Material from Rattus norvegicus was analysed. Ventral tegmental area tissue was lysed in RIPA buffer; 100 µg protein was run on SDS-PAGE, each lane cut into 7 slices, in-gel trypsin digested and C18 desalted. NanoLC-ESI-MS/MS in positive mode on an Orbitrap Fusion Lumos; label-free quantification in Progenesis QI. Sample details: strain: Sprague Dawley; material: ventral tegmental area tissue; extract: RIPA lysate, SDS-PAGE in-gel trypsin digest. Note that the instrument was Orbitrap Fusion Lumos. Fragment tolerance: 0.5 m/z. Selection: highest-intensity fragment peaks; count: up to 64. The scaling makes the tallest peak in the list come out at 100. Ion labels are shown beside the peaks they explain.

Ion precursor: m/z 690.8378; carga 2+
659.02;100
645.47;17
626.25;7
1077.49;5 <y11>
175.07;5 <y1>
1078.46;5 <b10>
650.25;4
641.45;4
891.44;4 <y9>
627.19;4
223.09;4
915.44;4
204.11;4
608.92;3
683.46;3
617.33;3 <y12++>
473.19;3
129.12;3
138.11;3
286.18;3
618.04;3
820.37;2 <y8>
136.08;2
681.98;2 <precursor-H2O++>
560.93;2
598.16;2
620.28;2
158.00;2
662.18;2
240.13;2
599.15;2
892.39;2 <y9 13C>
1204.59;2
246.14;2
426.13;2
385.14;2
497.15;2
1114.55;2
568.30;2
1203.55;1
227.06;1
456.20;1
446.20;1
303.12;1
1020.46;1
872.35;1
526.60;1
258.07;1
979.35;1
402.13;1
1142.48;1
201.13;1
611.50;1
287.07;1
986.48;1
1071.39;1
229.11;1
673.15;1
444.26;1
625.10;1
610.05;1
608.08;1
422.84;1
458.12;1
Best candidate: M(ox)RGEAEAFAVGAR [very high, 99%]
Modifications: oxidation on M1; Theoretical neutral mass: 1379.6616 Da; Precursor mass error: -0.4 ppm; Matched intensity: 11%; Bond coverage: 6 of 12; Protein match: Flotillin-1 (Flot1, Q9Z1E1); Residues: 318-330